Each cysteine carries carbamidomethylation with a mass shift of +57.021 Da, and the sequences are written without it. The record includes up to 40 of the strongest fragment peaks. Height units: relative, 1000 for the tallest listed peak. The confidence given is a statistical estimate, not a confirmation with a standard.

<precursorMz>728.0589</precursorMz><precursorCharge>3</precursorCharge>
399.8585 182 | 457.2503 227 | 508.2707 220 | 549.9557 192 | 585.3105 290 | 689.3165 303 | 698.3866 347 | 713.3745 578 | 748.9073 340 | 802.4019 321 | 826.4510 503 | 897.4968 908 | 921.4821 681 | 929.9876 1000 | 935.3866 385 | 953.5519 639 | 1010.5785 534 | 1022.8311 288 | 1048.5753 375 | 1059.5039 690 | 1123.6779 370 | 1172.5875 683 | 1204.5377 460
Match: VPDVDYIQELLAIQQQGPR - 99%
Modifications: none
Calculated monoisotopic mass: 2181.1430 Da
Error: +5.4 ppm
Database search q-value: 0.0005
Measured neutral mass: 2181.155 Da
Interpreted peaks:
399.8585 182 [?] | 457.2503 227 [y4] | 508.2707 220 [?] | 549.9557 192 [?] | 585.3105 290 [y5] | 689.3165 303 [b6] | 698.3866 347 [?] | 713.3745 578 [y6] | 748.9073 340 [?] | 802.4019 321 [b7] | 826.4510 503 [y7] | 897.4968 908 [y8] | 921.4821 681 [?] | 929.9876 1000 [?] | 935.3866 385 [?] | 953.5519 639 [?] | 1010.5785 534 [y9] | 1022.8311 288 [?] | 1048.5753 375 [?] | 1059.5039 690 [b9] | 1123.6779 370 [y10] | 1172.5875 683 [b10] | 1204.5377 460 [?]

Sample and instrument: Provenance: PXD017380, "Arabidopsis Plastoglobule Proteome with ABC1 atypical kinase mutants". organism=Arabidopsis thaliana. Sample conditions: strain: Col-0; time: 2.5 weeks growth; medium: soil, 16 hour photoperiod. Digestion: trypsin. Instrument of acquisition: Q Exactive.